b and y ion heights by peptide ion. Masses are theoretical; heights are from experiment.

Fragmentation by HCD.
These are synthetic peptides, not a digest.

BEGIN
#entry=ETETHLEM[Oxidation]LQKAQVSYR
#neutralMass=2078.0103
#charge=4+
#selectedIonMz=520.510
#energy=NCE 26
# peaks
175.12 : 9 y1+
213.11 : 4 y3++
231.10 : 4 b2+
262.64 : 2 y4++
338.18 : 13 y2+
413.89 : 15 y10+++
425.21 : 72 y3+
426.24 : 28 y7++
490.27 : 43 y8++
524.28 : 40 y4+
540.28 : 45 y13+++
546.81 : 83 y9++
573.97 : 100 y14+++
616.98 : 64 y15+++
620.33 : 64 y10++
650.66 : 26 y16+++
652.34 : 17 y5+
684.85 : 15 y11++
723.38 : 28 y6+
741.39 : 17 y12++
809.92 : 4 y13++
851.47 : 11 y7+
END

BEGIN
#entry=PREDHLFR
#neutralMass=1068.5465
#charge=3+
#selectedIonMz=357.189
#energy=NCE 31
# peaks
175.12 : 42 y1+
218.14 : 2 y3++
249.62 : 18 b4++
254.16 : 14 b2+
286.67 : 22 y4++
318.15 : 35 b5++
322.19 : 100 y2+
344.18 : 5 y5++
374.69 : 4 b6++
383.20 : 10 b3+
435.27 : 100 y3+
448.22 : 3 b7++
486.75 : 5 y7++
498.23 : 86 b4+
572.33 : 8 y4+
635.29 : 28 b5+
END

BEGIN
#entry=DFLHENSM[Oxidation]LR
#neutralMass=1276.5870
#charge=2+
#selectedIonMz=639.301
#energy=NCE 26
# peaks
175.12 : 6 y1+
263.10 : 27 b2+
288.20 : 2 y2+
376.19 : 5 b3+
435.24 : 2 y3+
451.71 : 100 y7++
508.25 : 48 y8++
513.25 : 22 b4+
522.27 : 8 y4+
581.79 : 30 y9++
636.31 : 22 y5+
642.29 : 16 b5+
756.33 : 4 b6+
765.36 : 50 y6+
902.41 : 39 y7+
990.40 : 2 b8+
1015.50 : 5 y8+
1103.48 : 2 b9+
END

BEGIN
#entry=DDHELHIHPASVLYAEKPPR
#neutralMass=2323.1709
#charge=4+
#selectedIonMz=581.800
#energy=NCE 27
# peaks
249.16 : 4 y4++
349.20 : 9 y6++
368.12 : 9 b3+
369.22 : 43 y3+
430.73 : 9 y7++
443.25 : 26 y12+++
488.94 : 22 y13+++
497.16 : 9 b4+
497.32 : 13 y4+
499.23 : 39 b8++
526.63 : 4 y14+++
572.32 : 9 y15+++
580.33 : 13 y10++
583.27 : 4 b10++
610.01 : 13 y16+++
610.25 : 4 b5+
615.85 : 4 y11++
626.36 : 13 y5+
653.03 : 13 y17+++
664.37 : 100 y12++
676.32 : 17 b12++
697.40 : 13 y6+
698.71 : 4 y18+++
732.87 : 35 b13++
747.31 : 13 b6+
814.40 : 13 b14++
849.92 : 9 b15++
914.44 : 9 b16++
997.45 : 9 b8+
END

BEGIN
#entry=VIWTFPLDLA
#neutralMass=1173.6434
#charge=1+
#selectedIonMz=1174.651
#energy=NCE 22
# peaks
500.29 : 10 b4+
528.30 : 100 y5+
647.36 : 27 b5+
675.37 : 35 y6+
776.42 : 15 y7+
962.50 : 29 y8+
972.52 : 19 b8+
1085.60 : 37 b9+
END

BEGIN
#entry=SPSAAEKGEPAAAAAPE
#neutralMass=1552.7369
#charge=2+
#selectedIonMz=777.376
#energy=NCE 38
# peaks
148.06 : 3 y1+
185.09 : 6 b2+
245.11 : 100 y2+
272.12 : 3 b3+
316.15 : 5 y3+
343.16 : 3 b4+
414.20 : 5 b5+
477.73 : 2 b10++
513.25 : 6 b11++
543.24 : 6 b6+
548.77 : 10 b12++
584.29 : 5 b13++
671.34 : 2 b7+
728.36 : 3 b8+
857.40 : 8 b9+
883.42 : 3 y10+
1025.49 : 2 b11+
1096.53 : 2 b12+
1167.56 : 1 b13+
1309.64 : 1 b15+
END

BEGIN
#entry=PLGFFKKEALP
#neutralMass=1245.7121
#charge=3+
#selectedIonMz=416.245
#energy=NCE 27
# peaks
116.07 : 6 y1+
211.14 : 28 b2+
268.17 : 18 b3+
343.22 : 9 y6++
345.70 : 3 b6++
415.23 : 29 b4+
416.75 : 27 y7++
490.28 : 13 y8++
518.79 : 100 y9++
557.33 : 53 y5+
562.30 : 19 b5+
566.33 : 5 b10++
575.34 : 85 y10++
685.42 : 24 y6+
690.40 : 5 b6+
832.49 : 15 y7+
1036.58 : 4 y9+
END

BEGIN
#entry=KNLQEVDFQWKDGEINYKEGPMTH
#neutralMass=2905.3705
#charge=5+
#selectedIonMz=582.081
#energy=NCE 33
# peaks
129.07 : 3 y2++
156.08 : 100 y1+
242.65 : 2 b4++
243.11 : 3 y4++
243.15 : 3 b2+
257.12 : 10 y2+
307.17 : 2 b5++
356.23 : 9 b3+
400.19 : 3 y7++
481.72 : 2 y8++
484.29 : 7 b4+
485.22 : 5 y4+
538.75 : 3 y9++
540.26 : 1 y14+++
542.24 : 9 y5+
602.28 : 2 y15+++
613.33 : 17 b5+
671.28 : 8 y6+
688.32 : 2 y12++
693.99 : 5 y17+++
732.33 : 6 y18+++
745.83 : 4 y13++
766.38 : 2 b12++
799.38 : 6 y7+
809.88 : 4 y14++
827.43 : 3 b7+
859.41 : 2 b14++
902.92 : 4 y15++
962.44 : 3 y8+
1076.48 : 2 y9+
END

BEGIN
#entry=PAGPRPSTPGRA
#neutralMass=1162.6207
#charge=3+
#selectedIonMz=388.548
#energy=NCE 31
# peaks
169.10 : 5 b2+
200.62 : 1 y4++
226.12 : 1 b3+
400.23 : 6 y4+
469.76 : 5 y9++
498.27 : 74 y10++
533.79 : 100 y11++
685.36 : 9 y7+
END